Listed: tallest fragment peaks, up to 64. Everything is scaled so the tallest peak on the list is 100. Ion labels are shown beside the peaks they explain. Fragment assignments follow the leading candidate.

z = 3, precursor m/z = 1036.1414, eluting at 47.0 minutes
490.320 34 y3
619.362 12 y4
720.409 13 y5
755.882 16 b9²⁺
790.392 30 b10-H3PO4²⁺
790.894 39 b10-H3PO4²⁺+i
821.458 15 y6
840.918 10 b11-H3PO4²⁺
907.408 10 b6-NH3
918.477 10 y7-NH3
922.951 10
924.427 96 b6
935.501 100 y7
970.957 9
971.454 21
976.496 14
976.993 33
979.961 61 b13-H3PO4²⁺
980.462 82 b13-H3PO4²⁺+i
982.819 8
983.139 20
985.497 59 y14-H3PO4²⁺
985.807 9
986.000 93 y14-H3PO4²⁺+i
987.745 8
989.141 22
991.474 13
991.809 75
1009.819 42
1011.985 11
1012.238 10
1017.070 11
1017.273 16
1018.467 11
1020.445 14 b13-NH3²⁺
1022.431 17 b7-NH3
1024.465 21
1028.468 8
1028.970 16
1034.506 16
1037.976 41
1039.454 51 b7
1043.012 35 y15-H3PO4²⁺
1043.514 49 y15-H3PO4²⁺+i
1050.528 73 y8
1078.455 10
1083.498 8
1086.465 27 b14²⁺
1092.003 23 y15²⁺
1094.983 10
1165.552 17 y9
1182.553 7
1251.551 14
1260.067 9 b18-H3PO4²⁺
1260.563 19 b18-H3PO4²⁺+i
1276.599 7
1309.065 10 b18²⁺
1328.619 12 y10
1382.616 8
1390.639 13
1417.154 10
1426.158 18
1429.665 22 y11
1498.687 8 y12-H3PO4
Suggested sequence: [TMT6plex]-NNSTYDDK[TMT6plex]NS[Phospho]TYDDNTTEGGK[TMT6plex], probability 98%
Modifications: a TMT 6/10/11-plex tag on the N-terminus, a TMT 6/10/11-plex tag on K8, phosphorylation on S10 and a TMT 6/10/11-plex tag on K21
Error: +0.1 ppm
Share of listed intensity explained: 66%
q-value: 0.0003
From protein: Zinc finger protein, putative (PF3D7_0420000, Q8I1N9)
Location: 2220-2240
Species: Plasmodium falciparum

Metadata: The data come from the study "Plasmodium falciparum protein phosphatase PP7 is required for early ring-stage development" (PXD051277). The sample was obtained from Plasmodium falciparum 3D7. The sample: strain: 3D7 DiCre PP7-HA:loxP; material: schizonts (saponin-lysed parasite pellet); medium: RPMI 1640 with Albumax II in human erythrocytes; extract: SMOAC phosphopeptide enrichment, basic reversed-phase fractionation; tmt channels: vehicle (DMSO) vs rapamycin-induced PP7 disruption, 5 each; fraction: fraction 4. The protease here was trypsin. Instrument and fragmentation method: Orbitrap Eclipse, CID.